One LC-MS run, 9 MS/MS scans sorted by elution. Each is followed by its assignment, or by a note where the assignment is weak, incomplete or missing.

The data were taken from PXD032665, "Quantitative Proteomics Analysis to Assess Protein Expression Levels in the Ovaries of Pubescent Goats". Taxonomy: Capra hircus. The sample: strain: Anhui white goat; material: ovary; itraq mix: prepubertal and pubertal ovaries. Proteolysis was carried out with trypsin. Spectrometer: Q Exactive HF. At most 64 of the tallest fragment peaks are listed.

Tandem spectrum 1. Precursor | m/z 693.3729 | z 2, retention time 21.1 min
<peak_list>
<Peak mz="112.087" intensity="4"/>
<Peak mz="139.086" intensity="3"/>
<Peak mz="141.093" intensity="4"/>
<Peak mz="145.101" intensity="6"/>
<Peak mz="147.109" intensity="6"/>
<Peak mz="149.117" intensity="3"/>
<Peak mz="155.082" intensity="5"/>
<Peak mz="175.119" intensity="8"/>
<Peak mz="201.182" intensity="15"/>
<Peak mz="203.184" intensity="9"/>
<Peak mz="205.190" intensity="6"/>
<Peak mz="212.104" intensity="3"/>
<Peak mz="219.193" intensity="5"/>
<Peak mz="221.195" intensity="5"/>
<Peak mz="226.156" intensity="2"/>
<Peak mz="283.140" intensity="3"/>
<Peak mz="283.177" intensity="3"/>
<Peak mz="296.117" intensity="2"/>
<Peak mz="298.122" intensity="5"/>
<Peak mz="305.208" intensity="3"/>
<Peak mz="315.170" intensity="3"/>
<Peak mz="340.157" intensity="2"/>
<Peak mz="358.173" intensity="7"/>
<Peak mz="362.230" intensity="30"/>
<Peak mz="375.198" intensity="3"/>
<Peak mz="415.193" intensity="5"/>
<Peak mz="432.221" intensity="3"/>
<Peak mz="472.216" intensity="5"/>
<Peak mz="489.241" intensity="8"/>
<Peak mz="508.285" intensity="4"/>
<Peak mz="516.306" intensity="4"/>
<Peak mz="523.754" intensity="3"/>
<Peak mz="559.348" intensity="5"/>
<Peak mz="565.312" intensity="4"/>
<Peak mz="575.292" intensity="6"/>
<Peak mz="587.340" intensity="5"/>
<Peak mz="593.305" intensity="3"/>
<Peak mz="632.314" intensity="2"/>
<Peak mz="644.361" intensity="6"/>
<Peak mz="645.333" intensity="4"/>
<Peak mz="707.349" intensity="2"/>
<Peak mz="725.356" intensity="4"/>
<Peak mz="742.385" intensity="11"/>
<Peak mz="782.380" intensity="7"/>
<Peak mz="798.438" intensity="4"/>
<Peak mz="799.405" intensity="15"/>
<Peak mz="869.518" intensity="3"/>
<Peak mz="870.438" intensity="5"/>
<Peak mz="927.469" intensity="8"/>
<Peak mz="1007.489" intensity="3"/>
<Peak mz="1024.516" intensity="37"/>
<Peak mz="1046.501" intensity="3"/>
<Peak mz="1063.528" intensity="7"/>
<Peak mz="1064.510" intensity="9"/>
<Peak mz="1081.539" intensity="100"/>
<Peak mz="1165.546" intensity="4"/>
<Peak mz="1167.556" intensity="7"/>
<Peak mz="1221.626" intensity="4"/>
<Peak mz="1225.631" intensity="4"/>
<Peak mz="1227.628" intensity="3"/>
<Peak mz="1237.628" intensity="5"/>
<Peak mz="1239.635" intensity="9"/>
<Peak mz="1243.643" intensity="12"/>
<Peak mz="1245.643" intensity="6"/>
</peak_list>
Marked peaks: imm R-NH3 (112.087); y1 (175.119); internal-GPG (212.104); internal-PGAG (283.140); y3-NH3 (358.173); b1 (362.230); y3 (375.198); y4-NH3 (415.193); y4 (432.221); y5-NH3 (472.216); y5 (489.241); b3 (516.306); a4 (559.348); b4 (587.340); b5 (644.361); y7 (645.333); y8-NH3 (725.356); y8 (742.385); y9-NH3 (782.380); b7 (798.438); y9 (799.405); y10 (870.438); y11 (927.469); y12-NH3 (1007.489); y12 (1024.516)
Proposed peptides:
1) (itraq8)-GPGAGPGVGGP(ox)SR (75%)

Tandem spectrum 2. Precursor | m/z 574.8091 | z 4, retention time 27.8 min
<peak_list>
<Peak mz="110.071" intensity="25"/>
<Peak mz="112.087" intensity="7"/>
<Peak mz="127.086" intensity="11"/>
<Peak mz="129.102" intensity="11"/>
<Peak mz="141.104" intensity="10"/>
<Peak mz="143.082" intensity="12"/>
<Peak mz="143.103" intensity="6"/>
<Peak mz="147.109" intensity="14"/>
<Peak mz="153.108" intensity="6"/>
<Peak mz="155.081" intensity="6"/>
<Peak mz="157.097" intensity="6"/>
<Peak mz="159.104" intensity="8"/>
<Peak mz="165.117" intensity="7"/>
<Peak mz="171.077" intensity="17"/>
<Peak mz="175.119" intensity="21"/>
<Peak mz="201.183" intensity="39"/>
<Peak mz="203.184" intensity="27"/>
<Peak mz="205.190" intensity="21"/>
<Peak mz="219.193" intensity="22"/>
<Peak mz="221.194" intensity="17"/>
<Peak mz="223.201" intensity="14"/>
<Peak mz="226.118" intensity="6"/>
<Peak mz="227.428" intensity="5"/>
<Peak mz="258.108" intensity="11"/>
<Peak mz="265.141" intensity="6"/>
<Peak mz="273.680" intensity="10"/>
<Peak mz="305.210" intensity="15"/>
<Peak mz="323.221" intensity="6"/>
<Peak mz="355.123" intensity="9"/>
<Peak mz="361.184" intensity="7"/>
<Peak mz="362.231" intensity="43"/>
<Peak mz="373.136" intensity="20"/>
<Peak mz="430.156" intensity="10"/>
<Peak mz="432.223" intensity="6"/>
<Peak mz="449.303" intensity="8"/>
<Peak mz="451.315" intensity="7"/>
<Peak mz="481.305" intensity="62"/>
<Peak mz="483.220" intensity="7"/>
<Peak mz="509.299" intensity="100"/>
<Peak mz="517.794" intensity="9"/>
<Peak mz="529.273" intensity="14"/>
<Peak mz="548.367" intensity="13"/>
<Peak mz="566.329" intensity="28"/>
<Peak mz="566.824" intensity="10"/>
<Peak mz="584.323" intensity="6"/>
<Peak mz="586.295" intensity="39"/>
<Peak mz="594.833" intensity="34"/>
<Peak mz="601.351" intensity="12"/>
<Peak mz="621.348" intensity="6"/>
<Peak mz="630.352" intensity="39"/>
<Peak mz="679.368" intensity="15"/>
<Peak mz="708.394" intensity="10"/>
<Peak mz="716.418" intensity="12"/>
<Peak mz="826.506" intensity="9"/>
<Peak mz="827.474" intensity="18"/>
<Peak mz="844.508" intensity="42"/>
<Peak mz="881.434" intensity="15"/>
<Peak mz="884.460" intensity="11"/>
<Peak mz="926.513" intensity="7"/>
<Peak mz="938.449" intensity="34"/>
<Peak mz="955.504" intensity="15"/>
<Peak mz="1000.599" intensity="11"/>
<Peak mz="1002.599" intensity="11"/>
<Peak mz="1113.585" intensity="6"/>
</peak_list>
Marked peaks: imm R-NH3 (112.087); internal-GP-CO (127.086); internal-GV-CO (129.102); internal-P(ox)G-CO (143.082); internal-GP (155.081); internal-GV (157.097); internal-P(ox)G (171.077); y1 (175.119); internal-GPA (226.118); internal-P(ox)GS (258.108); y5^2+ (265.141); y3 (361.184); b1 (362.231); internal-P(ox)GSD (373.136); internal-P(ox)GSDG (430.156); y4 (432.223); a2 (481.305); b2 (509.299); y5 (529.273); y8^2+ (566.329); y6 (586.295); y9^2+ (594.833); y10-H2O^2+ (621.348); y10^2+ (630.352); b4 (679.368); y12^2+ (708.394); b6 (881.434); b7 (938.449); y7-H2O (1000.599)
Proposed peptides:
1) (itraq8)-GFP(ox)GSDGVAGP(ox)K(itraq8)GPAGER (75%)

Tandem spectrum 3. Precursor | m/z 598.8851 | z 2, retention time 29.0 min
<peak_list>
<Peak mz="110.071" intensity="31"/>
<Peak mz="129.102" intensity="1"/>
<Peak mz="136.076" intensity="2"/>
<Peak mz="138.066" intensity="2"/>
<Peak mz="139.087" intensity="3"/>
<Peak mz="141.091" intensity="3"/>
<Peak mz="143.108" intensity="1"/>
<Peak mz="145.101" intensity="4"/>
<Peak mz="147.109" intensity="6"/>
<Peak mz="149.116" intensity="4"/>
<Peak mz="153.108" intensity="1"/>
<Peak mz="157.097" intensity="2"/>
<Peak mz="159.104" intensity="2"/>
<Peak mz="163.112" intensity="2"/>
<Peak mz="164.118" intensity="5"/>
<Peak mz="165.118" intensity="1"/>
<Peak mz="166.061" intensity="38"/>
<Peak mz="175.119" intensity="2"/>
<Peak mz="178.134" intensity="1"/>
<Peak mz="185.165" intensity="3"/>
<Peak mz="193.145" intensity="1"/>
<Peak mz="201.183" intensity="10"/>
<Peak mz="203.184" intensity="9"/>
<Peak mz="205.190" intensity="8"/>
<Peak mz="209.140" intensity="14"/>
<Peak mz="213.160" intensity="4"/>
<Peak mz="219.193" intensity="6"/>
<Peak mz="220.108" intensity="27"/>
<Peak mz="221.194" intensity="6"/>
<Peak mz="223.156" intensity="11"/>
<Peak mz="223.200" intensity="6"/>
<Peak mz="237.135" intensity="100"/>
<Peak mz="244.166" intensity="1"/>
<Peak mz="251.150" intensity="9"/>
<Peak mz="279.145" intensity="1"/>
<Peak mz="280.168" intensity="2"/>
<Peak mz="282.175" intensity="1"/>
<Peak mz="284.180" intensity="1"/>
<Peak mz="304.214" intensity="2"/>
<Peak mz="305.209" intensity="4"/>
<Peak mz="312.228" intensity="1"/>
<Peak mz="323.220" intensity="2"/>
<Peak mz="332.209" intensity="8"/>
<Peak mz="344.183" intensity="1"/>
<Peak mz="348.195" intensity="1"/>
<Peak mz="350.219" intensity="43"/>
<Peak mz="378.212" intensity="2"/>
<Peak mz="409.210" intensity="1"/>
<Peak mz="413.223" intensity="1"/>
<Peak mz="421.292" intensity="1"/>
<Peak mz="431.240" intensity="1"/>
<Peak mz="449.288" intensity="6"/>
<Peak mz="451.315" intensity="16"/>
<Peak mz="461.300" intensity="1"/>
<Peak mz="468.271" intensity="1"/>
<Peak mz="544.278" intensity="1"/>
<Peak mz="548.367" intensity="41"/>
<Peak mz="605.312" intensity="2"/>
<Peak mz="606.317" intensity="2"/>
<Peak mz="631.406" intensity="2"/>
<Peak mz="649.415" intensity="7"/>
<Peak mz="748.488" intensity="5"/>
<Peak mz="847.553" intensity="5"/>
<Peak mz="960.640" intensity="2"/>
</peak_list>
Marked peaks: imm H (110.071); internal-IV-CO (185.165); a2 (209.140); internal-IV (213.160); internal-HI-CO (223.156); b2 (237.135); internal-HI (251.150); internal-IVV (312.228); b3-H2O (332.209); b3 (350.219); a4 (421.292); b4 (449.288); y1 (451.315); y2 (548.367); y3-H2O (631.406); y4 (748.488); y5 (847.553); y6 (960.640)
Proposed peptides:
1) VHIVVTPK(itraq8) (98%)

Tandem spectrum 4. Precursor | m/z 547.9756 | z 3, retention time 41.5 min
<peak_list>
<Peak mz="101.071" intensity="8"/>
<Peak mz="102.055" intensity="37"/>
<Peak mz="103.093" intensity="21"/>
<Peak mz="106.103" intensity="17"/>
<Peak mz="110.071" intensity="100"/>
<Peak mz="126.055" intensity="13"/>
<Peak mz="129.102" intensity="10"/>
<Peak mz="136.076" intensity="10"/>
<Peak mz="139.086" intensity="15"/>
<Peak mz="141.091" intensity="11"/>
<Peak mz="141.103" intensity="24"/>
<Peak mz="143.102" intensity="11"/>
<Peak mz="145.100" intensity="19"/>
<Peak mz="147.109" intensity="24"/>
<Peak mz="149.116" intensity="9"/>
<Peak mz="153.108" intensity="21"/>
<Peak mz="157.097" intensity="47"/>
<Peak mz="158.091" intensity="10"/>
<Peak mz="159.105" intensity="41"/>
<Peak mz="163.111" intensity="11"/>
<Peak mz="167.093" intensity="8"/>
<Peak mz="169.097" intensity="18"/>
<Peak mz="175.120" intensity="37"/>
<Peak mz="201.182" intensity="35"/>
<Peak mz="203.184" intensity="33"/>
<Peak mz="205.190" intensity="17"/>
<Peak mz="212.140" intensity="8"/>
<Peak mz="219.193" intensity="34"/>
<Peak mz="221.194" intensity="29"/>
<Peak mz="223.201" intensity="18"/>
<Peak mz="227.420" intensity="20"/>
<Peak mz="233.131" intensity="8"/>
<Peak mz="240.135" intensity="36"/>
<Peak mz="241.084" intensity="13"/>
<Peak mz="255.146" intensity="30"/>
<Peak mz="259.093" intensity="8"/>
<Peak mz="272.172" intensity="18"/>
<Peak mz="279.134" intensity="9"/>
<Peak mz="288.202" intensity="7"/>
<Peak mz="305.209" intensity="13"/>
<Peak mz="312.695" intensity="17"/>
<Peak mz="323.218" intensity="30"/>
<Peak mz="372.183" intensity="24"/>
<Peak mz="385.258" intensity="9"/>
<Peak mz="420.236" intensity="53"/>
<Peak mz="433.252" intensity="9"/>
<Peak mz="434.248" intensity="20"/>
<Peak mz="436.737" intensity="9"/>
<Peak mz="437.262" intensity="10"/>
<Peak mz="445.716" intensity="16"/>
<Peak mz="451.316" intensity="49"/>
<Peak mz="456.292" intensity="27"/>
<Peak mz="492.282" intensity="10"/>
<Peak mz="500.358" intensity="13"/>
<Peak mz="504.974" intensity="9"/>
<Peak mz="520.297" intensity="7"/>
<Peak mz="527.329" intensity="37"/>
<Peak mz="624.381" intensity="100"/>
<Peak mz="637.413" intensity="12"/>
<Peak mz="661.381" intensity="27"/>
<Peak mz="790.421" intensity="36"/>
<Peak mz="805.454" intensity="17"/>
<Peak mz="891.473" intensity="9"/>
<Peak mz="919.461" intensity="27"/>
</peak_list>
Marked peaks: imm Q (101.071); imm E (102.055); y1-NH3 (158.091); y1 (175.120); internal-PAA (240.135); y2-NH3 (255.146); y2 (272.172); y6^2+ (312.695); y3 (385.258); b1 (420.236); y4 (456.292); a2 (520.297); y5 (527.329); y6 (624.381); b3 (661.381); b4 (790.421); a5 (891.473); b5 (919.461)
Proposed peptides:
1) (itraq8)-N(deam)QLEEVPAALPR (99%)
Protein match: Proline and arginine rich end leucine rich repeat protein (PRELP, A0A8C2R371)
Location: 158-169

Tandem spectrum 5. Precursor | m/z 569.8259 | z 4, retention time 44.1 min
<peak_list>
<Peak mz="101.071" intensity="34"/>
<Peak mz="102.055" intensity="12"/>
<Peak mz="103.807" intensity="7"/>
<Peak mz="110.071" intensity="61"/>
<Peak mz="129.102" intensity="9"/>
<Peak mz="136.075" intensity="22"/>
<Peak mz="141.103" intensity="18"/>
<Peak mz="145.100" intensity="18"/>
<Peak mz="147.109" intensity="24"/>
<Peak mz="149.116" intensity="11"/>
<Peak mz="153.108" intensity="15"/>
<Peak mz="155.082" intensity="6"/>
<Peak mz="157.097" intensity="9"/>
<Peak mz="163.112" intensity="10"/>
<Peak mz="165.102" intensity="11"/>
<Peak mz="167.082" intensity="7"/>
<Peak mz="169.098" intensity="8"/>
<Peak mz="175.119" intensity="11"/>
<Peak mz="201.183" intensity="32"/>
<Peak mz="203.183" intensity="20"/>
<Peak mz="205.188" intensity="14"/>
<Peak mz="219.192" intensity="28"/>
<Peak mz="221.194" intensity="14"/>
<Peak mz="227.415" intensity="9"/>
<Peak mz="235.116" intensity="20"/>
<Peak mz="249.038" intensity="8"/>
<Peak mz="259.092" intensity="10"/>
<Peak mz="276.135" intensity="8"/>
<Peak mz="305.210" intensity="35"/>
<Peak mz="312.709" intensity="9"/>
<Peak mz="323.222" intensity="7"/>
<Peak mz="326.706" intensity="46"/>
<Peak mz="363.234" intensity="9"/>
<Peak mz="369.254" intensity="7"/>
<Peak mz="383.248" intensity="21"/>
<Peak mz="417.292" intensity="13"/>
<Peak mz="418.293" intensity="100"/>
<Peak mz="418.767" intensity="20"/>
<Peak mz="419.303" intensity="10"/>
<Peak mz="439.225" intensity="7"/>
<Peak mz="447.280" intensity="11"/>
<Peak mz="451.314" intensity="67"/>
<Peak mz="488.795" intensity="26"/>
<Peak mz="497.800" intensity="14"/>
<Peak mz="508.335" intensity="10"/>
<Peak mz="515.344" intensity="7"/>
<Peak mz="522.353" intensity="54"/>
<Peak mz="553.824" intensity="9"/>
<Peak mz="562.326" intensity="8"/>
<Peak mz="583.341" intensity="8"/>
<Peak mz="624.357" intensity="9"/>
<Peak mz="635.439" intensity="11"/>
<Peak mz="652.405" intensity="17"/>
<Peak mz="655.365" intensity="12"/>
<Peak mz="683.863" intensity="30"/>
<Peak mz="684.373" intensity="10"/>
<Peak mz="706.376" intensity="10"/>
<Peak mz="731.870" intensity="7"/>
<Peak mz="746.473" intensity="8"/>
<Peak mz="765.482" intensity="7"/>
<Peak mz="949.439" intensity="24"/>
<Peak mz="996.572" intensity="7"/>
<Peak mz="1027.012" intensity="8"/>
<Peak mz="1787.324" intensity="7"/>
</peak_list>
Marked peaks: imm Q (101.071); imm E (102.055); imm H (110.071); internal-PH (235.116); internal-FQ (276.135); tag ion (305.210); b3^2+ (326.706); b4^2+ (383.248); b1 (418.293); b5^2+ (418.767); b6^2+ (447.280); y1 (451.314); b7-H2O^2+ (488.795); b7^2+ (497.800); b2 (515.344); y2 (522.353); b8^2+ (562.326); y3 (635.439); b3 (652.405); b10^2+ (683.863); y4-NH3 (746.473); b4 (765.482)
Proposed peptides:
1) (itraq8)-IPHLAGTEQN(deam)FQLAK(itraq8) (75%)
2) (itraq8)-IPHLAGTEQ(deam)NFQLAK(itraq8) (15%)

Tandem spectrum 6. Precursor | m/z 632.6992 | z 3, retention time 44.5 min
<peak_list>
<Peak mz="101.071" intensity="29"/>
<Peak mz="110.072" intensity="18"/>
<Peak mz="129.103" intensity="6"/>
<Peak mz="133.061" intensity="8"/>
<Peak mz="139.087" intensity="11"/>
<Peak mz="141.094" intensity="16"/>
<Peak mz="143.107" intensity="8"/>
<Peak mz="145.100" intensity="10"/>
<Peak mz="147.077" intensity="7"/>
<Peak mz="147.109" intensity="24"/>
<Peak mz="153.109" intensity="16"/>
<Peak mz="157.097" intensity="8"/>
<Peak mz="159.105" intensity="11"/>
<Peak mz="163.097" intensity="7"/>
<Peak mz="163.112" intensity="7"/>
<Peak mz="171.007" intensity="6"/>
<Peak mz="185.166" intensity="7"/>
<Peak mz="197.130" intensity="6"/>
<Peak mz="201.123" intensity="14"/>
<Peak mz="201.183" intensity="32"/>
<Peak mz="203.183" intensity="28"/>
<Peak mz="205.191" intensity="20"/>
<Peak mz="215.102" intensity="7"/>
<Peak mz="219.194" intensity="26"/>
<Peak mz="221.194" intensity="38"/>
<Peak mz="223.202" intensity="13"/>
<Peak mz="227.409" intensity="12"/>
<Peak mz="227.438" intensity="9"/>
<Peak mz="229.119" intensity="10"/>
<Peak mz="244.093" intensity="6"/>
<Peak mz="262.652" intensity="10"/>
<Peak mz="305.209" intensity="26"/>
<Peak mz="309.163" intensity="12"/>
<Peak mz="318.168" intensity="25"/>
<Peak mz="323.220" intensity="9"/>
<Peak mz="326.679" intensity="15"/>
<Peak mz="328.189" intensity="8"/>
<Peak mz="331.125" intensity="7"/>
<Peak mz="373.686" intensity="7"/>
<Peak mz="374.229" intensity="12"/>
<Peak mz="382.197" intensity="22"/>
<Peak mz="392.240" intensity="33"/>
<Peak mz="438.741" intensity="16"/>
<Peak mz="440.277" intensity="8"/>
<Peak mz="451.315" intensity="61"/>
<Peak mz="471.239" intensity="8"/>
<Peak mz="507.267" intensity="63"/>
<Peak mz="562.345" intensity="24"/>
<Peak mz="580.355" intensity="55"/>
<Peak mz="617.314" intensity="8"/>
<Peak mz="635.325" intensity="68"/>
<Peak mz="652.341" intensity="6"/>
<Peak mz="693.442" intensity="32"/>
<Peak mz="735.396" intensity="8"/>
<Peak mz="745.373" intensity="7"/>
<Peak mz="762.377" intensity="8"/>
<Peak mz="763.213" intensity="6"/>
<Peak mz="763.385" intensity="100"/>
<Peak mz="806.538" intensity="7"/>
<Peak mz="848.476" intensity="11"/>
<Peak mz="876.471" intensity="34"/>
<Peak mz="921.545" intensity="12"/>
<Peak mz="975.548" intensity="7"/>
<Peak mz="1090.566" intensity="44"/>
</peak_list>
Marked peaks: imm Q (101.071); internal-DI-CO (201.123); internal-VD (215.102); internal-DI (229.119); internal-N(deam)Q (244.093); tag ion (305.209); b1 (392.240); y1 (451.315); internal-DIIE (471.239); b2 (507.267); y2-H2O (562.345); y2 (580.355); b3-H2O (617.314); b3 (635.325); y3 (693.442); b4-H2O (745.373); b4 (763.385); y4 (806.538); a5 (848.476); b5 (876.471); y5 (921.545); b6 (975.548); b7 (1090.566)
Proposed peptides:
1) (itraq8)-SN(deam)QQLVDIIEK(itraq8) (99%)

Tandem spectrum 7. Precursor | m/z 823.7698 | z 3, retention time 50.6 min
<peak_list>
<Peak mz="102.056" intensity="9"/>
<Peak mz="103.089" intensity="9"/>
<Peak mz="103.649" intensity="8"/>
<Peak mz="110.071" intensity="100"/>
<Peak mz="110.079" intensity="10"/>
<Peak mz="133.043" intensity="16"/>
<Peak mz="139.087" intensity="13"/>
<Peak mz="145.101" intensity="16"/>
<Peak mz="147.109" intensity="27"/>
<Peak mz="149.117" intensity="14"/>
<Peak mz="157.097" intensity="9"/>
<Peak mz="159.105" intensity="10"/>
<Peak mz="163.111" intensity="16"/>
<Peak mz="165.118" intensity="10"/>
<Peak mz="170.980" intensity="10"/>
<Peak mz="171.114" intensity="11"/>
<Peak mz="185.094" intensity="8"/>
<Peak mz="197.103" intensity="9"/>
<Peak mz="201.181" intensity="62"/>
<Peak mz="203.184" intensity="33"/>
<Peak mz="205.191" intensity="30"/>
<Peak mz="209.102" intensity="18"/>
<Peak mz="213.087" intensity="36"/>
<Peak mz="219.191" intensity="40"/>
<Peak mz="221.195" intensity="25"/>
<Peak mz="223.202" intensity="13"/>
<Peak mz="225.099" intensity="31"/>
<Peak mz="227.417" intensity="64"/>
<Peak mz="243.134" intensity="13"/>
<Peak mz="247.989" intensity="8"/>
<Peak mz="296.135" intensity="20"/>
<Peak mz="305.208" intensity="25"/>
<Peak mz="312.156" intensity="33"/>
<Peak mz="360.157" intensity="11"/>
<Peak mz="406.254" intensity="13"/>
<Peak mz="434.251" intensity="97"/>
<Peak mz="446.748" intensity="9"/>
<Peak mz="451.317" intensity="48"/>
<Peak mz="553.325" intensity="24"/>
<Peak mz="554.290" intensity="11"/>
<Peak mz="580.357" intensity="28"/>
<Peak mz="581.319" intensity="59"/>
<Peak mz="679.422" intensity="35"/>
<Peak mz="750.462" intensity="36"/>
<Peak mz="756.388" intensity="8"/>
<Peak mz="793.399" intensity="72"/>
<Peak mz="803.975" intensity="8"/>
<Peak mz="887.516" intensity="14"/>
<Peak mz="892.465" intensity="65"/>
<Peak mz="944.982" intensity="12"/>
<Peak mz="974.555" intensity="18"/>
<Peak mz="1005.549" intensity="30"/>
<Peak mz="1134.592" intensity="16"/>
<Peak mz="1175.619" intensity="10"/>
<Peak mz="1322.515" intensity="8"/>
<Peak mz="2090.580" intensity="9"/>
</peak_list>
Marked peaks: imm E (102.056); imm H (110.071); imm C(cam) (133.043); internal-AV (171.114); internal-HA (209.102); internal-PD (213.087); internal-LE (243.134); internal-SHA (296.135); tag ion (305.208); internal-PDV (312.156); a1 (406.254); b1 (434.251); y1 (451.317); a2 (553.325); y2 (580.357); b2 (581.319); y3 (679.422); y4 (750.462); b4 (793.399); y5 (887.516); b5 (892.465); b14^2+ (944.982); y6 (974.555); b6 (1005.549); b7 (1134.592)
Proposed peptides:
1) (itraq8)-EFPDVLEC(cam)TVSHAVEK(itraq8) with an M+1 precursor (99%)

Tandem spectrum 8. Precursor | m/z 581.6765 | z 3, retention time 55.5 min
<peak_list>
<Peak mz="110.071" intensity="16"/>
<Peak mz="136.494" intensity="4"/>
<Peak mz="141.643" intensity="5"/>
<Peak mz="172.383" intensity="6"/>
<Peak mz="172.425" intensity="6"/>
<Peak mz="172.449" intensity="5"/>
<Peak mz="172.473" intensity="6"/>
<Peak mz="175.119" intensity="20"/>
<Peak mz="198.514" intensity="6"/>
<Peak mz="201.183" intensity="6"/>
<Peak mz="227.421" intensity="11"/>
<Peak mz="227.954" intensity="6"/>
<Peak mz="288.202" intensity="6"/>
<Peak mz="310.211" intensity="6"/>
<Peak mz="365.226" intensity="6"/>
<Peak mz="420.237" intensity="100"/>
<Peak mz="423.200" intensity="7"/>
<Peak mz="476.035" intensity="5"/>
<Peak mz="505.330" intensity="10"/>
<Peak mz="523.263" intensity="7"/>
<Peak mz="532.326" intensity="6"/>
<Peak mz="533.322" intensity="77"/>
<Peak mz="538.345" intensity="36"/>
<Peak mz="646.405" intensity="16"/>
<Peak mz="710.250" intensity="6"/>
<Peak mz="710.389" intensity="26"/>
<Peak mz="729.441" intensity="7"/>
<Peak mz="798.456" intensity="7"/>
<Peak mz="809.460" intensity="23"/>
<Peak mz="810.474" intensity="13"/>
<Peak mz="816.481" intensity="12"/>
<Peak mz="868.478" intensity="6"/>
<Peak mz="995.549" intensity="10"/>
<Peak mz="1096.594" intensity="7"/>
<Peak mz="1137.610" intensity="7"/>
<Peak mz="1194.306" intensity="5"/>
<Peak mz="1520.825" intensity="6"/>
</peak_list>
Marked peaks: imm H (110.071); y1 (175.119); y2 (288.202); b1 (420.237); internal-GDLH (423.200); a2 (505.330); b2 (533.322); y4 (538.345); b3 (646.405); y6 (710.389); b4-H2O (729.441); y7 (809.460); b5-H2O (816.481); y9 (995.549); y10 (1096.594)
Proposed peptides:
1) (itraq8)-DIITSVVGDLHIR with an M+1 precursor (99%)
Protein match: Collagen alpha-5(VI) chain (COL6A5, A0A452E5V7)
Location: 1816-1828

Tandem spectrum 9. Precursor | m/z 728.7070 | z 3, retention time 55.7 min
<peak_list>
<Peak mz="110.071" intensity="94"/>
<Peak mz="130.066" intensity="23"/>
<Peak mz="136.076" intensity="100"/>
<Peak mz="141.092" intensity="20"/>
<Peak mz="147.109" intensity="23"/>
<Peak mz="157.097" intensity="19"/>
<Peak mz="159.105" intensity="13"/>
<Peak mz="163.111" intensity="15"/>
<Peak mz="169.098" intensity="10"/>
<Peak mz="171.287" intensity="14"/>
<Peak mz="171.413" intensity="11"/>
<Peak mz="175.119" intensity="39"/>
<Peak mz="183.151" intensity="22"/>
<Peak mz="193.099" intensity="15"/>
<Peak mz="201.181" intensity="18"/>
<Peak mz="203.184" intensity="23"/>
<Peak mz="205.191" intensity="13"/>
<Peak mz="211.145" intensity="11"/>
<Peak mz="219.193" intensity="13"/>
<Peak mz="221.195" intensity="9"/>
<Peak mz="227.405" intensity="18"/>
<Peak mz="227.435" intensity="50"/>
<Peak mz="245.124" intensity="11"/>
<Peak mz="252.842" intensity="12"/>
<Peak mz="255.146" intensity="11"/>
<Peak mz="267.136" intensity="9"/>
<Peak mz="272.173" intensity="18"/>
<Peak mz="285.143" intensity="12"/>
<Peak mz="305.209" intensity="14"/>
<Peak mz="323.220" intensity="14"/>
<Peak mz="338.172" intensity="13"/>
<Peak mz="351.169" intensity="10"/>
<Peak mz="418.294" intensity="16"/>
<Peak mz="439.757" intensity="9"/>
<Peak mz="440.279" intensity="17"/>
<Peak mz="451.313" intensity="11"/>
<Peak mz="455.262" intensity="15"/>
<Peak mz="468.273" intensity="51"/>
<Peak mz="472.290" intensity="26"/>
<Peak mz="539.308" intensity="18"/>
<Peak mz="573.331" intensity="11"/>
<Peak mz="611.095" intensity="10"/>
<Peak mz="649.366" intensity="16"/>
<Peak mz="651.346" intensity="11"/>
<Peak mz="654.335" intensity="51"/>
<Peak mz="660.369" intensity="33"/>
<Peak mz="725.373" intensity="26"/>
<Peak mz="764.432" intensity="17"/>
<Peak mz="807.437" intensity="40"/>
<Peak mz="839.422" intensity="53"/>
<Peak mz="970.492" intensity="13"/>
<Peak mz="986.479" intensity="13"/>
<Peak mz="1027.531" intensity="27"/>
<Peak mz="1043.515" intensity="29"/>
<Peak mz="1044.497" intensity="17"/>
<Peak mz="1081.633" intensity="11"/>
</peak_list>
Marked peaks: imm Y (136.076); y1 (175.119); internal-PL-CO (183.151); internal-PL (211.145); y2-NH3 (245.124); a1 (440.279); y4-NH3 (455.262); b1 (468.273); y4 (472.290); b2 (539.308); y5 (573.331); b3 (654.335); y6 (660.369); b4 (725.373); y7 (807.437); b5 (839.422); y8 (970.492); b6 (986.479); y9 (1027.531); b7 (1043.515)
Proposed peptides:
1) (itraq8)-YADANFGLGYFSTPLSR with an M+1 precursor (99%)